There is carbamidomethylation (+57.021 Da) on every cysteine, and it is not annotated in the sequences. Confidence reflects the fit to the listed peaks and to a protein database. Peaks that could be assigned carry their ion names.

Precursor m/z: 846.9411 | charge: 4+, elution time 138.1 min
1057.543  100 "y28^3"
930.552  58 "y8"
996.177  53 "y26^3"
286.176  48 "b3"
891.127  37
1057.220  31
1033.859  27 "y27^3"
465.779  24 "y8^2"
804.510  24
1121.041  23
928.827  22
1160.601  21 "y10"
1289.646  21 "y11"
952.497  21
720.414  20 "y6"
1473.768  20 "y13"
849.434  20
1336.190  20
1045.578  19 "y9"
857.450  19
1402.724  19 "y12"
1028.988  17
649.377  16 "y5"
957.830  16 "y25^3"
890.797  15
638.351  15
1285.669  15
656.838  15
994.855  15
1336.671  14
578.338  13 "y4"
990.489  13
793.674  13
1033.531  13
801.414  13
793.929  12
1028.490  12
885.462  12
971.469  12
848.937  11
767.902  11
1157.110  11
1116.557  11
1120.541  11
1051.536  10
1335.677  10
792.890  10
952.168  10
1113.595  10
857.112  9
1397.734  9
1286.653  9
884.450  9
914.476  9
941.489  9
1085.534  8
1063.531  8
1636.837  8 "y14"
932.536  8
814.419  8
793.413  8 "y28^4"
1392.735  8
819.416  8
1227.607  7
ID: TIALN[+0.9840]GVEDVRTVLEHYALEDDPLAAFKQR
How sure: 65%
Close rivals: TIALNGVEDVRTVLEHYALEDDPLAAFKQR via the M+1 peak, probability 5%

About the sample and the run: Species in the dataset: Homo sapiens and Mus musculus. Protein digestion was performed with trypsin. Instrument of acquisition: Q Exactive.